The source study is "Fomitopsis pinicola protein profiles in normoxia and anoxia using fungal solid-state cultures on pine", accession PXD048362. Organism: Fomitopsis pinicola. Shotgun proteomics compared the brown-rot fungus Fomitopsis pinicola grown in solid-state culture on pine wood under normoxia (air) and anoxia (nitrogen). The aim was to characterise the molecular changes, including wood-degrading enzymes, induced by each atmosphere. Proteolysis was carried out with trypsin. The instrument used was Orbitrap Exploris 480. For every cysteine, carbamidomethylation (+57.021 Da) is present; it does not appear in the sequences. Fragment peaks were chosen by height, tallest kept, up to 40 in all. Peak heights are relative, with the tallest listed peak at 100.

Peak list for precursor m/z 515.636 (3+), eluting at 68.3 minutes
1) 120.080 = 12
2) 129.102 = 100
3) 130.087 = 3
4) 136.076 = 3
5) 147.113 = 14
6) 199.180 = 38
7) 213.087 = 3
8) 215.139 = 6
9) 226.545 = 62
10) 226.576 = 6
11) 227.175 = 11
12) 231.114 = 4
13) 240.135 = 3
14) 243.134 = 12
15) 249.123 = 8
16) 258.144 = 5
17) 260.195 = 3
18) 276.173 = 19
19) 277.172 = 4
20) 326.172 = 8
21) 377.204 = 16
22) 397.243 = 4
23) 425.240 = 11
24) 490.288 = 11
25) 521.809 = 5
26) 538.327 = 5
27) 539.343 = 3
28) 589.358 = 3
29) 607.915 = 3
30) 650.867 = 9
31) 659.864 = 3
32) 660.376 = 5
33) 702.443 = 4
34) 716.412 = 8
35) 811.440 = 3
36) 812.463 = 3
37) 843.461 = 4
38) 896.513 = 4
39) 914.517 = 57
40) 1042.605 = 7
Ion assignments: 129.102: y1-18, 914.517: y8, 199.180: a2, 276.173: int. FK, 377.204: y3, 147.113: y1, 243.134: int. LE, 120.080: Imm-F, 425.240: int. PDLV, 227.175: b2, 490.288: y4, 650.867: y11-18(2+), 326.172: int. PDL, 716.412: y12(2+), 1042.605: y9, 215.139: int. IT, 538.327: int. PDLVI, 521.809: y9(2+), 258.144: y2-18, 702.443: y6, 843.461: b7, 896.513: y8-18, 130.087: y1-17, 589.358: y5, 659.864: y11(2+), 213.087: int. PD
Leading candidate: ILEFKPDLVITEK
Reliability: 0.99
Matched intensity: 77%
Backbone bonds with an ion: 9 of 12
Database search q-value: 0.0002